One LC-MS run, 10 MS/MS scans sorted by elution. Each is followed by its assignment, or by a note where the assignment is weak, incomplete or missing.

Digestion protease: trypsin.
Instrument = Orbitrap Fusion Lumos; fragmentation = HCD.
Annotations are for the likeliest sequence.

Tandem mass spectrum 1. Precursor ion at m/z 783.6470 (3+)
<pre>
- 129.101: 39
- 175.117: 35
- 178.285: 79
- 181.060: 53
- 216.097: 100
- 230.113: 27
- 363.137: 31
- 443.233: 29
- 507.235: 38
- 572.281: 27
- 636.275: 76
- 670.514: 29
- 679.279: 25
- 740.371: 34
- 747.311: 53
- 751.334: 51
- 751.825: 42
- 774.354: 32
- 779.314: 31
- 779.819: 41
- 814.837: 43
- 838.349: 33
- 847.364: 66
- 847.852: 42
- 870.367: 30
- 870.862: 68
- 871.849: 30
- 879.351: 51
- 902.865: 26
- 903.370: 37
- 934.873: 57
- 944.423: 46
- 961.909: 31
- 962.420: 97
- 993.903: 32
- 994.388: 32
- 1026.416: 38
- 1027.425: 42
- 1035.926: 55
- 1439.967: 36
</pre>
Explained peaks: y1 +R at 175.117; y8 at 1026.416; y13^2 at 779.314; y14^2 +A at 814.837; y17^2 +TQE at 993.903; b2 +SQ at 216.097; b3 +M(+15.99) at 363.137; b8 at 879.351; b9 +D at 994.388; y16-NH3^2 at 934.873; y13^2+i at 779.819; y8+i at 1027.425
First choice: SQM(+15.99)TQEASDEAEDM(+31.99)KEAMNR
Posterior probability: 25%
Also possible: SQM(+15.99)TQEASDEAEDMKEAM(+31.99)NR [10%]; other [65%]
The doubt is over which residue is modified.

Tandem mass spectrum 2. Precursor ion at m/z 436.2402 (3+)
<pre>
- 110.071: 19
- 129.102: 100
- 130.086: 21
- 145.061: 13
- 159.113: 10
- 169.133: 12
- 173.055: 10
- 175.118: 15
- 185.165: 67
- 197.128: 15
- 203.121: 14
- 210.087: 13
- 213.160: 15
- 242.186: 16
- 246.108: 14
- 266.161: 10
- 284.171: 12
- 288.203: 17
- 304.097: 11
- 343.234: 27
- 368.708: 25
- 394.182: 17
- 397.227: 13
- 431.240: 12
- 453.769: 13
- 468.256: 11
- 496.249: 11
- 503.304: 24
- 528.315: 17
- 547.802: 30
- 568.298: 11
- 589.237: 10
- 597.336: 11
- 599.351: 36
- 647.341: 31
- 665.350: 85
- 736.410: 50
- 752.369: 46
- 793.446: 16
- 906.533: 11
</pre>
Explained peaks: y1 +R at 175.118; y2 +L at 288.203; y4^2 +KD at 266.161; b2 +KL at 242.186; y7-H2O^2 at 431.240
First choice: KLADSNFKDLR
Posterior probability: 30%
Also possible: TLEFVGKLDER [20%]; other [50%]
The fragments do not clearly separate these candidates.

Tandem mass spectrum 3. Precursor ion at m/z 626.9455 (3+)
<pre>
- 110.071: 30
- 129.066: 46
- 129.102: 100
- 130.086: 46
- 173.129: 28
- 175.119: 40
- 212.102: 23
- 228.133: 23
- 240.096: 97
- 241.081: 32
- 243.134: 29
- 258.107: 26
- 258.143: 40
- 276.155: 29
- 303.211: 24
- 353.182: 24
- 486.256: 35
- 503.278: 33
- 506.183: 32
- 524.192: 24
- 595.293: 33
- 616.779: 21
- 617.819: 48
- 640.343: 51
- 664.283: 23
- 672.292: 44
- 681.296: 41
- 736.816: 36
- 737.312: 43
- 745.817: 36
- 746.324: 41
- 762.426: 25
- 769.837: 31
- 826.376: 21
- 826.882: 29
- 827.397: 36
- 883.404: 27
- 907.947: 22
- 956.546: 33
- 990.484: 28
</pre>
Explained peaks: y2 +EK at 276.155; y4 +NL at 503.278; y5 +H at 640.343; b2 +EQ at 258.107; b4 +LE(+23.96) at 524.192; y1-H2O at 129.102; y1-NH3 at 130.086; y2-H2O at 258.143; y4-NH3 at 486.256; y12-H2O^2 at 745.817; b2-H2O at 240.096; b2-NH3 at 241.081; b3-H2O at 353.182; b4-H2O at 506.183; internal NL at 228.133; internal LE at 243.134; H immonium at 110.071; y12-H2O^2+i at 746.324
First choice: EQLEEEEEAKHNLEK, carrying an aluminium ion in place of three protons (+23.958 Da) at an undetermined site
Posterior probability: 40%
Also possible: other [60%]

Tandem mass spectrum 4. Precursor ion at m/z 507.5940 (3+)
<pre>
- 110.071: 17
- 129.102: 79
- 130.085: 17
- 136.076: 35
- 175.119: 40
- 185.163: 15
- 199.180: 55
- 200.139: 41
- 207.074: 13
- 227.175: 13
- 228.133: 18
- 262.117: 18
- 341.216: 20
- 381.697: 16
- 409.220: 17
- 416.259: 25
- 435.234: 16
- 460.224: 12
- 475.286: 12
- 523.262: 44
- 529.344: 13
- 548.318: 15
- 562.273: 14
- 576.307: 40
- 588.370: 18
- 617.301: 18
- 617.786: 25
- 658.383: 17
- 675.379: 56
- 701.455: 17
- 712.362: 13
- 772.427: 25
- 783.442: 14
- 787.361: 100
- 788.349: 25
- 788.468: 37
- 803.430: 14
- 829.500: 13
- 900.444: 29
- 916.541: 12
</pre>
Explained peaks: y1 +R at 175.119; y3 +SF at 409.220; y4 +N at 523.262; y9^2 at 562.273; y6-H2O^2 at 381.697; y10-H2O^2 at 617.301; y10-NH3^2 at 617.786
First choice: (+27.99)-LKQVEDEKNSFR
Posterior probability: 30%
Also possible: other [70%]

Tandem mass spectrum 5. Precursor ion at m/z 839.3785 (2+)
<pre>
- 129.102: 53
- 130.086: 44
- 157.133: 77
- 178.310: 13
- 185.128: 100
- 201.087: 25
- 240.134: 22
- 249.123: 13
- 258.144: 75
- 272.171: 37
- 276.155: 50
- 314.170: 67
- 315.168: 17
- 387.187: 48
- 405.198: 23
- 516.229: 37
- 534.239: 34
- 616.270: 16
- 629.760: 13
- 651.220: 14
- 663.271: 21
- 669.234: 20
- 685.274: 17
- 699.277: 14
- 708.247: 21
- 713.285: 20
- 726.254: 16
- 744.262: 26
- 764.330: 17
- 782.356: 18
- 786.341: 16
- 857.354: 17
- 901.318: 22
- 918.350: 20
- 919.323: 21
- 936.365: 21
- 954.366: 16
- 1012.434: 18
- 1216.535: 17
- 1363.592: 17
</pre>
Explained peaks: none
First choice: none found

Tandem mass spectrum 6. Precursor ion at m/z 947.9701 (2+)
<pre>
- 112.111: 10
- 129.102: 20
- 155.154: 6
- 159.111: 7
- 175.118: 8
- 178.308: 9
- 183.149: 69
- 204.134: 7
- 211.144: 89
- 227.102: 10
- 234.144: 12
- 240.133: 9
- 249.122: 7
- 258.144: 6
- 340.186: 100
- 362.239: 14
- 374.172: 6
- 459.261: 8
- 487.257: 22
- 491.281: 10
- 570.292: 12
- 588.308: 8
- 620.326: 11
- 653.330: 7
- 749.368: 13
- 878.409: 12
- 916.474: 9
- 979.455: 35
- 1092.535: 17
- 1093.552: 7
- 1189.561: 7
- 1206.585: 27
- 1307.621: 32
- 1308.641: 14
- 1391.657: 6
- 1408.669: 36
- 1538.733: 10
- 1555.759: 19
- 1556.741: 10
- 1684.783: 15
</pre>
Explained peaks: y2 +SK at 234.144; y3 +K at 362.239; y4 +E at 491.281; y5 +E at 620.326; y6 +E at 749.368; y7 +E at 878.409; y8 +T at 979.455; y9 +L at 1092.535; y10 +N at 1206.585; y11 +T at 1307.621; y12 +T at 1408.669; y13 +F at 1555.759; y14 +E at 1684.783; b2 +(+26.02)-IA at 211.144; b3 +E at 340.186; b4 +F at 487.257; b5 +T at 588.308; b8 +TNL at 916.474; y1-H2O at 129.102; y10-NH3 at 1189.561; y12-NH3 at 1391.657; y13-NH3 at 1538.733; b5-H2O at 570.292; a1 at 112.111; a2 at 183.149; a4 at 459.261; internal EK-H2O at 240.133; internal FT at 249.122; internal EK at 258.144
First choice: (+26.02)-IAEFTTNLTEEEEKSK
Posterior probability: 85%
Also possible: other [15%]

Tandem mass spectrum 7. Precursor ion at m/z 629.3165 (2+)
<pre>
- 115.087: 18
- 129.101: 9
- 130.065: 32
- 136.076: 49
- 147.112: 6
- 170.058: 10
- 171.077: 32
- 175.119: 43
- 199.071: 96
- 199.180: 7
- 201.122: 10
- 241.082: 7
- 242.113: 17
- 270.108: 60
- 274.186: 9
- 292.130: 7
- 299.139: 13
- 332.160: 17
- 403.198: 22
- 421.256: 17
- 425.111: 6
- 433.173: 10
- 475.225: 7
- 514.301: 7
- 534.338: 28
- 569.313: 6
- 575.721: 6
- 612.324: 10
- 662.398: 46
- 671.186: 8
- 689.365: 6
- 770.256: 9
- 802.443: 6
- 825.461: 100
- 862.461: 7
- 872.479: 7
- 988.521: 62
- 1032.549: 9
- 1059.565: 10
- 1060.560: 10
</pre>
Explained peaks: y1 +R at 175.119; y2 +V at 274.186; y3 +F at 421.256; y4 +L at 534.338; y5 +Q at 662.398; y6 +Y at 825.461; y7 +Y at 988.521; y8 +A at 1059.565; b2 +(+26.02)-DG at 199.071; b3 +A at 270.108; b4 +Y at 433.173; a2 at 171.077; a3 at 242.113; internal YQ at 292.130; Y immonium at 136.076; y8+i at 1060.560
First choice: (+26.02)-DGAYYQLFVR
Posterior probability: 85%
Also possible: other [15%]

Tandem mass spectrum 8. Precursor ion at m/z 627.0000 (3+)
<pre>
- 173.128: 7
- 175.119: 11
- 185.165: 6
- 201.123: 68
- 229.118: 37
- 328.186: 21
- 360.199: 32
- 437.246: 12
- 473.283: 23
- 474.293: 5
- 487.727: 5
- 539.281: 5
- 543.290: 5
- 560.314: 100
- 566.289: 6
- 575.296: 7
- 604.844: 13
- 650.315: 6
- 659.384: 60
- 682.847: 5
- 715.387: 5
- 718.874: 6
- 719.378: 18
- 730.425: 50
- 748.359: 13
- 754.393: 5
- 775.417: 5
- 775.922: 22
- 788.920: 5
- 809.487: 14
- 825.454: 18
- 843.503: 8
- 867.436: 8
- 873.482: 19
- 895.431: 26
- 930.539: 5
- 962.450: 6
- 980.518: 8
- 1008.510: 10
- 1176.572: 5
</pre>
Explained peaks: y1 +R at 175.119; y7-H2O at 825.454
First choice: TLVSEGM(+15.99)LTSLRANVDR with an M+1 precursor
Posterior probability: 30%
Also possible: other [70%]

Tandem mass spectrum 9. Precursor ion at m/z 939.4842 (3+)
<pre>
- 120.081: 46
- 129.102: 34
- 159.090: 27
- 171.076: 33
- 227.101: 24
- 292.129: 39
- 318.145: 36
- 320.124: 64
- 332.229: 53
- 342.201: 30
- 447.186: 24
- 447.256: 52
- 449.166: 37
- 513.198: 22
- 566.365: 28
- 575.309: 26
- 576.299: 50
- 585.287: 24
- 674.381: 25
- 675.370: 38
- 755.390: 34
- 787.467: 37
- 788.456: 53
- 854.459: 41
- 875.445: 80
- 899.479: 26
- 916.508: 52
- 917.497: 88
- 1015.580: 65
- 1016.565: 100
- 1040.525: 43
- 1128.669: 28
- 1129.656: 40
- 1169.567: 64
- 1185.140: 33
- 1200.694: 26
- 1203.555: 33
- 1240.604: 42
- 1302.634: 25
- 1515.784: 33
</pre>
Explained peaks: y3 +GKK at 332.229; y5 +EN at 575.309; y6 +V at 674.381; y7 +L at 787.467; y8 +E at 916.508; y9 +V at 1015.580; y10 +I at 1128.669; b3 +(+27.99)-SGF at 320.124; b4 +E at 449.166; b11 at 1203.555; b12 +V at 1302.634; y1-H2O at 129.102; y8-NH3 at 899.479; a3 at 292.129; internal IVE at 342.201; F immonium at 120.081
First choice: (+27.99)-SGFEPASLKEEVGEEAIVELVENGKK
Posterior probability: 25%
Also possible: S(+27.99)GFEPASLKEEVGEEAIVELVENGKK [10%]; other [65%]
The doubt is over which residue is modified.

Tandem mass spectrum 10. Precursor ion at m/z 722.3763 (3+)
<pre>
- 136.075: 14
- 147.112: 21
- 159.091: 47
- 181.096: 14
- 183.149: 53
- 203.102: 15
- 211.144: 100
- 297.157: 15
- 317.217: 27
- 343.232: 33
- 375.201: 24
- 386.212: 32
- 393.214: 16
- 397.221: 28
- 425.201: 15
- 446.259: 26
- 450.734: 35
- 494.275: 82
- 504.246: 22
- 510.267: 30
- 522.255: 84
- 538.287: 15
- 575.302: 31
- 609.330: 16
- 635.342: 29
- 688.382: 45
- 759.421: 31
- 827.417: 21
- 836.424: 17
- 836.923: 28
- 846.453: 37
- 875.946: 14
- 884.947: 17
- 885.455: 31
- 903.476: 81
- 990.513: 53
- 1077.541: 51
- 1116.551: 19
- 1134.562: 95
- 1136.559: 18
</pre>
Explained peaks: y1 +K at 147.112; y3 +GI at 317.217; y4 +E at 446.259; y5 +E at 575.302; y7 +AL at 759.421; y8 +S at 846.453; y9 +G at 903.476; y10 +S at 990.513; y11 +S at 1077.541; y12 +G at 1134.562; y17^2 at 836.424; y18^2 +P at 884.947; b2 +(+26.02)-IA at 211.144; b3 +W at 397.221; b4 +P at 494.275; b6 +PP at 688.382; y9-H2O at 885.455; y12-H2O at 1116.551; y17-H2O^2 at 827.417; y18-H2O^2 at 875.946; a2 at 183.149; internal PPPT at 393.214; internal PPTE at 425.201; internal PPPTE at 522.255; internal PPTEL at 538.287; internal PPPTEL at 635.342; W immonium at 159.091; y17^2+i at 836.923
First choice: (+26.02)-IAWPPPTELGSSGSALEEGIK
Posterior probability: 85%
Also possible: other [15%]